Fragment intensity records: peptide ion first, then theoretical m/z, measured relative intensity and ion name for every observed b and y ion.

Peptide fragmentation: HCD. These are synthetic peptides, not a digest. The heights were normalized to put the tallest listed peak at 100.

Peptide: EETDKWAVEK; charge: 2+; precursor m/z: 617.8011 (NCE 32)
147.113[100] = y1
259.092[48] = b2
276.155[89] = y2
360.140[4] = b3
375.224[38] = y3
380.721[18] = y6++
438.235[12] = y7++
446.261[64] = y4
475.167[5] = b4
488.759[69] = y8++
553.280[30] = y9++
603.262[9] = b5
632.340[76] = y5
760.435[51] = y6
789.341[14] = b6
860.378[24] = b7
875.462[39] = y7
959.447[24] = b8
976.510[78] = y8
1088.490[11] = b9
1105.552[6] = y9

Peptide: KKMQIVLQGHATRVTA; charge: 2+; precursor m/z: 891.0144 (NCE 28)
257.197[32] = b2
388.238[27] = b3
516.296[27] = b4
547.320[29] = y5
618.357[40] = y6
629.380[53] = b5
728.449[39] = b6
755.416[31] = y7
762.919[55] = y14++
795.967[69] = b14++
812.437[99] = y8
826.967[76] = y15++
846.491[58] = b15++
940.496[100] = y9
969.591[29] = b8
1053.580[78] = y10
1152.648[85] = y11
1265.732[40] = y12

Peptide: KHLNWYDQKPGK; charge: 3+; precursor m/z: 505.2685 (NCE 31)
147.113[100] = y1
204.134[29] = y2
215.145[11] = y4++
247.148[10] = b4++
266.161[22] = b2
301.187[92] = y3
379.245[17] = b3
418.219[28] = y7++
421.719[13] = b6++
429.282[22] = y4
479.233[26] = b7++
511.259[23] = y8++
557.341[33] = y5
568.280[25] = y9++
624.822[18] = y10++
672.367[90] = y6
679.367[24] = b5
684.346[11] = b11++
693.352[67] = y11++
835.431[52] = y7
957.458[14] = b7
1021.510[12] = y8

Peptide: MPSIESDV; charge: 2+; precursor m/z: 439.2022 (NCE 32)
118.086[100] = y1
229.101[23] = b2
233.113[12] = y2
316.133[30] = b3
429.217[19] = b4
760.318[25] = b7

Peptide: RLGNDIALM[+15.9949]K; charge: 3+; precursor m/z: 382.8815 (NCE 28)
147.113[22] = y1
239.638[2] = y4++
270.192[17] = b2
294.148[16] = y2
327.214[6] = b3
407.232[10] = y3
441.257[16] = b4
478.269[40] = y4
556.284[100] = b5
669.368[4] = b6
740.405[2] = b7

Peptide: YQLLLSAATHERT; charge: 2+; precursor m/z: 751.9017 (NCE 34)
120.066[1] = y1
276.167[7] = y2
292.129[100] = b2
393.199[1] = y7++
405.209[50] = y3
405.213[50] = b3
436.715[2] = y8++
493.257[3] = y9++
518.297[7] = b4
542.268[7] = y4
549.799[2] = y10++
549.801[2] = b10++
606.341[3] = y11++
631.381[1] = b5
643.316[8] = y5
692.373[1] = b12++
714.353[14] = y6
785.390[17] = y7
872.422[54] = y8
985.506[46] = y9
1098.590[28] = y10
1098.594[28] = b10
1211.674[28] = y11
1339.733[1] = y12

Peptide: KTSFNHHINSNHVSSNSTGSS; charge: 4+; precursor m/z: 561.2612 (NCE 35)
106.050[100] = y1
193.082[60] = y2
230.150[6] = b2
250.103[4] = y3
351.151[6] = y4
358.180[3] = b6++
426.709[26] = b7++
473.229[31] = b12+++
481.712[8] = y10++
483.251[18] = b8++
506.252[17] = b13+++
535.262[27] = b14+++
540.273[6] = b9++
564.273[19] = b15+++
583.789[3] = b10++
602.287[56] = b16+++
631.298[42] = b17+++
640.810[33] = b11++
683.988[7] = b19+++
709.340[53] = b12++
715.352[26] = b6
758.874[36] = b13++
802.390[12] = b14++
845.906[6] = b15++
852.411[8] = b7
902.927[24] = b16++
946.443[9] = b17++
965.495[5] = b8
1025.478[5] = b19++
1280.613[3] = b11

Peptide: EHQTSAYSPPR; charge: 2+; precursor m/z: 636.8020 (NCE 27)
175.119[2] = y1
267.109[88] = b2
272.172[4] = y2
369.224[45] = y3
395.167[40] = b3
456.257[26] = y4
496.215[9] = b4
503.751[5] = y9++
572.281[35] = y10++
583.247[3] = b5
654.284[5] = b6
690.357[23] = y6
777.389[44] = y7
817.348[6] = b7
878.437[79] = y8
904.380[8] = b8
1006.495[100] = y9

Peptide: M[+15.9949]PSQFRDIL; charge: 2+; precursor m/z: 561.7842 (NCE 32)
132.102[27] = y1
245.095[35] = b2
245.186[4] = y2
332.127[6] = b3
382.181[2] = b6++
439.695[32] = b7++
460.186[3] = b4
488.267[37] = y8++
496.237[10] = b8++
516.314[20] = y4
607.254[1] = b5
663.382[53] = y5
763.356[1] = b6
791.441[51] = y6
878.473[100] = y7
975.526[74] = y8
991.467[4] = b8

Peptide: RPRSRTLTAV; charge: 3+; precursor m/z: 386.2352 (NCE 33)
118.086[100] = y1
189.123[26] = y2
205.635[6] = b3++
254.161[13] = b2
327.201[7] = b5++
434.267[17] = b7++
484.791[32] = b8++
500.799[19] = y9++
520.310[24] = b9++
747.436[9] = y7

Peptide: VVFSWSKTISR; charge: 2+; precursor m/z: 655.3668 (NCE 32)
175.119[57] = y1
199.144[70] = b2
262.151[10] = y2
346.208[12] = y6++
346.213[12] = b3
375.235[7] = y3
433.245[10] = b4
439.248[25] = y7++
476.283[30] = y4
482.764[34] = y8++
556.298[100] = y9++
604.378[25] = y5
605.833[44] = y10++
691.410[72] = y6
877.489[56] = y7
935.499[9] = b8
964.521[68] = y8
1111.589[95] = y9

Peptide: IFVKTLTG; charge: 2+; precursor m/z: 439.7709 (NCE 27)
177.087[15] = y2
261.160[35] = b2
290.171[1] = y3
360.228[2] = b3
383.229[2] = y7++
391.219[4] = y4
402.255[2] = b7++
519.314[22] = y5
589.371[12] = b5
618.382[100] = y6
702.455[5] = b6
765.451[55] = y7
803.503[2] = b7

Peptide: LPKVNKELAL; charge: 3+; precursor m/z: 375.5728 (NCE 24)
132.102[6] = y1
203.139[4] = y2
211.144[1] = b2
316.223[1] = y3
339.239[1] = b3
405.248[3] = b7++
438.307[1] = b4
445.266[1] = y4
457.787[6] = y8++
461.790[1] = b8++
497.308[8] = b9++
506.314[100] = y9++
552.350[1] = b5
573.361[1] = y5
687.404[2] = y6
786.472[7] = y7
809.488[3] = b7
914.567[1] = y8

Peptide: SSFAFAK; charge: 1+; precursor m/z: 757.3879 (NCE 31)
147.113[29] = y1
218.150[43] = y2
322.140[58] = b3
365.218[100] = y3
393.177[99] = b4
436.255[37] = y4
540.245[77] = b5